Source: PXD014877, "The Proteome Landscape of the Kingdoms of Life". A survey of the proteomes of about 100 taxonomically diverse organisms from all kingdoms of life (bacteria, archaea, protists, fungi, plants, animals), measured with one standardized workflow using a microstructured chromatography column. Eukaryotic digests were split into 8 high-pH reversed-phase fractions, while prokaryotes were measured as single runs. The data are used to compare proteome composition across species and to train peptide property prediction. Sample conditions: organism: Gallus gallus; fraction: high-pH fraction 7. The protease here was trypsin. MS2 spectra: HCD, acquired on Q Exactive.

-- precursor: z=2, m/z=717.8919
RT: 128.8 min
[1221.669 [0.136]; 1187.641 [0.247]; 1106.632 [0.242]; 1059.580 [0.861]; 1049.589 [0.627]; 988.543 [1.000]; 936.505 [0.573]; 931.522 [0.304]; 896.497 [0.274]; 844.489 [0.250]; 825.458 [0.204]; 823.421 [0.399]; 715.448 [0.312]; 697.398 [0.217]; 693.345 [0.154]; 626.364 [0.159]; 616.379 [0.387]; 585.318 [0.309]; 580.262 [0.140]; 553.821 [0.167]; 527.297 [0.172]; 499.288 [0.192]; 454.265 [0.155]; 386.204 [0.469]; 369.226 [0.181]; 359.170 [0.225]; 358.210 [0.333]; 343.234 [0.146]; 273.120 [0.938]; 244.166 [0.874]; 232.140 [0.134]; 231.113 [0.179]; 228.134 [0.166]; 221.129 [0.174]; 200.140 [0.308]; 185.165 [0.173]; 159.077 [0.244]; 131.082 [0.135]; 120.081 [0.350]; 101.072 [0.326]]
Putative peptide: SANILLTDTYVPK
Certainty: 90%
Calculated mass: 1433.7766 Da | Precursor mass error: -5.1 ppm | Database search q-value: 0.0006 | Measured neutral mass: 1433.769 Da
Annotation: 131.082 a2, 159.077 b2, 244.166 y2, 273.120 b3, 343.234 y3, 358.210 a4, 386.204 b4, 499.288 b5, 823.421 y7, 936.505 y8, 1049.589 y9
Another precursor seems to contribute: VLDPLAQAVASPPR (2+, m/z 717.41): 369.226 y3, 527.297 y5, 626.364 y6, 697.398 y7, 825.458 y8, 896.497 y9, 1106.632 y11